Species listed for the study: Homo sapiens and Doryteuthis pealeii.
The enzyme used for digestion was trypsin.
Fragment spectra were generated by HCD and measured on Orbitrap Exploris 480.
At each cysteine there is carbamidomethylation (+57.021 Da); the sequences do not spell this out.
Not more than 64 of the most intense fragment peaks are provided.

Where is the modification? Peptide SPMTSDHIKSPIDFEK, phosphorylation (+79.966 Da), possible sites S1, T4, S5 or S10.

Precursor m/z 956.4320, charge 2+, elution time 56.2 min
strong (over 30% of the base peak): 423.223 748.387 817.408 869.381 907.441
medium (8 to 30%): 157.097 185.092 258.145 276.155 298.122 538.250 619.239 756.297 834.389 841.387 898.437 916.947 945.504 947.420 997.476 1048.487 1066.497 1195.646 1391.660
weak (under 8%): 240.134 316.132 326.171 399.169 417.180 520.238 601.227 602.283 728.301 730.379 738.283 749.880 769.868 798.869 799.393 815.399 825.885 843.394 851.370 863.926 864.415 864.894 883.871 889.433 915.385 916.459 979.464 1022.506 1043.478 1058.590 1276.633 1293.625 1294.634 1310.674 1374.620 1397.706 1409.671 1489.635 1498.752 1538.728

The residue carrying it is S10: SPMTSDHIKS(ph)PIDFEK. With the modification on S10 there is a fit to b7 at 756.297, b8 at 869.381 and b9 at 997.476; with it on S5 there is not. Take b7 at 756.297, b8 at 869.381 and b9 at 997.476: this evidence fits S10 and not T4. The observation of b7 at 756.297, b8 at 869.381 and b9 at 997.476 is consistent with S10 and inconsistent with S1.

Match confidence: near certain
Ion assignments: precursor-H3PO4++ (907.441) | y6 (748.387) | y3 (423.223) | b8 (869.381) | y7-H3PO4 (817.408) | y4 (538.250) | b9 (997.476) | b7 (756.297) | y8-H3PO4 (945.504) | a2 (157.097) | precursor-H2O++ (947.420) | b3-H2O (298.122) | b6 (619.239) | b2 (185.092) | b10-H3PO4 (1066.497) | y2 (276.155) | b13-H3PO4 (1391.660) | y2-H2O (258.145) | y10-H3PO4 (1195.646) | b15-H3PO4++ (834.389) | a8 (841.387) | b4 (417.180) | a7 (728.301) | y7 (915.385) | y10 M+1 (1294.634) | b8-H2O (851.370) | y9-H3PO4 (1058.590) | y10 (1293.625) | y13-H3PO4 (1498.752) | b12 (1374.620) | y12-H3PO4 (1397.706) | b12-H3PO4 (1276.633) | y13-H3PO4++ (749.880) | y6-H2O (730.379) | b7-H2O (738.283) | y14-H3PO4++ (815.399) | b9-H2O (979.464) | b13 (1489.635) | b14-H3PO4++ (769.868) | y8 (1043.478) | y15-H3PO4++ (863.926) | b4-H2O (399.169) | b6-H2O (601.227) | y13++ (798.869) | internal-PID (326.171) | b3 (316.132) | y4-H2O (520.238) | b14-H3PO4 (1538.728) | internal-PIDFE (602.283) | y11-H3PO4 (1310.674)